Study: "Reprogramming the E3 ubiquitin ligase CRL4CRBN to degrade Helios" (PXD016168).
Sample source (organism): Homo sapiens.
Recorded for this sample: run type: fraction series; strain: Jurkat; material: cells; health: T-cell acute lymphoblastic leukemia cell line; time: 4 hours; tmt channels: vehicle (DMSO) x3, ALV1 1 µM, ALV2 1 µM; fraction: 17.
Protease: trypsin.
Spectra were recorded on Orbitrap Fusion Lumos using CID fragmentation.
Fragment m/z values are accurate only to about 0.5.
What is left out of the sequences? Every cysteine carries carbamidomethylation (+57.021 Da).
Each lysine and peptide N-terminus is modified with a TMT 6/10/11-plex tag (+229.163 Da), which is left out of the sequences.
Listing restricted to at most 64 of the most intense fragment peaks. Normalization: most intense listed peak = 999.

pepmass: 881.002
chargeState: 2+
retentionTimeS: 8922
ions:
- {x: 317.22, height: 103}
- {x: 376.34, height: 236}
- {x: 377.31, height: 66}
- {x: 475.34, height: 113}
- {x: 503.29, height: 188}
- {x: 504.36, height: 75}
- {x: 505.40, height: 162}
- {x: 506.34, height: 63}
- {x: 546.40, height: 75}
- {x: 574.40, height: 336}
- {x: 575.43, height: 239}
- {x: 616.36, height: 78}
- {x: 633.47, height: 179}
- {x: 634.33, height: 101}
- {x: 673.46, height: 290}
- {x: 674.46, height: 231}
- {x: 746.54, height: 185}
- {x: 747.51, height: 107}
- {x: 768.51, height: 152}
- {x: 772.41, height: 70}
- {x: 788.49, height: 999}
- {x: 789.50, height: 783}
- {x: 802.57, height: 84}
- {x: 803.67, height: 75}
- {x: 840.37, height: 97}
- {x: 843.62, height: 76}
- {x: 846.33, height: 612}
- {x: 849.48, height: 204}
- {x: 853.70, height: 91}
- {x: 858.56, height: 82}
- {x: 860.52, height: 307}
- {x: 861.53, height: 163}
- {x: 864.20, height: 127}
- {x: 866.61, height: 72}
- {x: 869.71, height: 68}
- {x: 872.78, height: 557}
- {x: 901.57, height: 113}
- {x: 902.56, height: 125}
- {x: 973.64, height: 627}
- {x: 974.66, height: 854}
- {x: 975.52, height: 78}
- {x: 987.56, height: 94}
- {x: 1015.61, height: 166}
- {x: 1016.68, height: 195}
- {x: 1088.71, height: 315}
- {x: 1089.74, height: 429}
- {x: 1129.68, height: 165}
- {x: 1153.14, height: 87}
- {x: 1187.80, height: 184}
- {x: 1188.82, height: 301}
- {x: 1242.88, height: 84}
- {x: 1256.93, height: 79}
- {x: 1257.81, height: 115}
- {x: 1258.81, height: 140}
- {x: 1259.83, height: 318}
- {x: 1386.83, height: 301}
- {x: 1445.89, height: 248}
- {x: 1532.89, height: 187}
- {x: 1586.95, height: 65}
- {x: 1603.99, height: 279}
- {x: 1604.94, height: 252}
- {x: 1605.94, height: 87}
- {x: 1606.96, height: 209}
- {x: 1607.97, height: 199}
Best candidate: SWAVDLNLQEK
Certainty: 0.99
Alternative assignments: none found
Modifications: only the fixed ones
Formula: C74[13C]8H131N17[15N]2O23
Cleavages seen: 10 of 10
Neutral mass: 1759.989 Da
Order not fixed by the main ion series: none
What each peak is: 317.22: b1 | 376.34: y1 | 377.31: y1 M+1 | 475.34: a2 | 503.29: b2 | 504.36: b2 M+1 | 505.40: y2 | 506.34: y2 M+1 | 546.40: a3 | 574.40: b3 | 616.36: y3-NH3 | 633.47: y3 | 673.46: b4 | 746.54: y4 | 747.51: y4 M+1 | 788.49: b5 | 843.62: y5-NH3 | 860.52: y5 | 861.53: y5 M+1 | 901.57: b6 | 973.64: y6 | 987.56: a7 | 1015.61: b7 | 1088.71: y7 | 1187.80: y8 | 1256.93: b9 | 1258.81: y9